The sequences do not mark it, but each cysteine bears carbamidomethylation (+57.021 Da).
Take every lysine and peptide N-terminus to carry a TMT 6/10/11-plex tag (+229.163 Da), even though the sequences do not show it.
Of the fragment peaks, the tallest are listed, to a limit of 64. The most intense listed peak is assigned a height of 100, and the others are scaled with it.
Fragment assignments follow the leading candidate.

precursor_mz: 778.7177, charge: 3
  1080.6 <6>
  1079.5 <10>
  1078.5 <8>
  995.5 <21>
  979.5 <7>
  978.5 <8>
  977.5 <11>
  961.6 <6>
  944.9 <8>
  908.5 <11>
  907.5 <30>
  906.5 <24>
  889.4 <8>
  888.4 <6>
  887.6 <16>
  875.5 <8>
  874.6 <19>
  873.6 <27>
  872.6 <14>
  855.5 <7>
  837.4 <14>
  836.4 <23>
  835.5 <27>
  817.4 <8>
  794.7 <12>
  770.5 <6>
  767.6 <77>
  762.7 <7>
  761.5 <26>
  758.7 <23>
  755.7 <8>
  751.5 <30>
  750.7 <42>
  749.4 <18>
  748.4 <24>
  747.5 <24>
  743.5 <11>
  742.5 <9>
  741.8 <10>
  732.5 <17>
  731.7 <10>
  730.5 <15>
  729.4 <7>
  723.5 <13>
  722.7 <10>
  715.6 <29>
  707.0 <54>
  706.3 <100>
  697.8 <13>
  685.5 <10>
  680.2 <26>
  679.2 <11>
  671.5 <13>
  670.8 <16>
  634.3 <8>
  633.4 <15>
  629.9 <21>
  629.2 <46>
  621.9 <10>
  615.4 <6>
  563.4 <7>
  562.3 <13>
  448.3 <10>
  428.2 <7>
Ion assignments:
448.3,y(4)
562.3,y(5)
633.4,y(6)
748.4,y(7)
835.5,y(8)
906.5,y(9)
977.5,y(10)
1078.5,y(11)
685.5,b(5)
873.6,b(7)
629.2,b(11)++
750.7,b(14)++
615.4,y(6)-H2O
817.4,y(8)-H2O
889.4,y(9)-NH3
855.5,b(7)-H2O
706.3,b(13)-H2O++
634.3,y(6) isotope
874.6,b(7) isotope
Interpretation: IQ[+0.9840]AAASTPTNATAASDANTGDR
P(correct): 0.60
Alternative assignments: IQAAASTPTN[+0.9840]ATAASDANTGDR (0.25)
The doubt is over which residue is modified.
Protein's organism: Homo sapiens; Measured neutral mass: 2333.131 Da

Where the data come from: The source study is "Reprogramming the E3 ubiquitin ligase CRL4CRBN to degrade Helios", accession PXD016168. The biological material was derived from Homo sapiens. Recorded for this sample: run type: fraction series; strain: Jurkat; material: cells; health: T-cell acute lymphoblastic leukemia cell line; time: 4 hours; tmt channels: vehicle (DMSO) x3, ALV1 1 µM, ALV2 1 µM; fraction: 19. Digestion enzyme: trypsin. MS/MS on Orbitrap Fusion Lumos, fragmentation by CID. The fragment scans are low resolution (about ±0.5 m/z).